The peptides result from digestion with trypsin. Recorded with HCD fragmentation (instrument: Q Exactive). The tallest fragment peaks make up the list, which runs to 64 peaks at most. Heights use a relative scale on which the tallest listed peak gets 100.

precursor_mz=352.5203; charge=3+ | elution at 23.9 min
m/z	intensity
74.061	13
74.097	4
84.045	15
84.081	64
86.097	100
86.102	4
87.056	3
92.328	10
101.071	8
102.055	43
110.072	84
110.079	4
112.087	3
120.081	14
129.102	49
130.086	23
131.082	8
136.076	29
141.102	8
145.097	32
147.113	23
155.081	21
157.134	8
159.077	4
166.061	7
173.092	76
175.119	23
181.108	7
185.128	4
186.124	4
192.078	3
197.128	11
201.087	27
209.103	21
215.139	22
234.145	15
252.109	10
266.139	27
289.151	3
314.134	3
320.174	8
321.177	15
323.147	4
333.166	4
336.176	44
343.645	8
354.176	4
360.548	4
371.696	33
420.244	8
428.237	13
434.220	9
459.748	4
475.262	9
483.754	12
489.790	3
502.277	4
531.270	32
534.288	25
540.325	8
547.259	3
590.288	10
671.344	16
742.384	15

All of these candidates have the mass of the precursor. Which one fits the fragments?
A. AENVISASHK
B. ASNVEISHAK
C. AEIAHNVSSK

AEIAHNVSSK, choice C.

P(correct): 99%
Identified fragments:
m/z 74.06: y1++
m/z 84.05: immonium E-H2O
m/z 84.08: immonium K-NH3
m/z 86.10: immonium L/I
m/z 87.06: immonium N
m/z 102.06: immonium E
m/z 110.07: immonium H
m/z 129.10: y1-H2O+
m/z 130.09: y1-NH3+
m/z 147.11: y1+
m/z 157.13: int IA-CO
m/z 173.09: a2+
m/z 181.11: int AH-CO
m/z 185.13: int IA
m/z 201.09: b2+
m/z 209.10: int AH
m/z 234.15: y2+
m/z 252.11: int HN
m/z 321.18: y3+
m/z 323.15: int AHN
m/z 336.18: y6++
m/z 371.70: y7++
m/z 420.24: y4+
m/z 428.24: y8++
m/z 483.75: y9-H2O++
m/z 534.29: y5+
m/z 671.34: y6+
m/z 742.38: y7+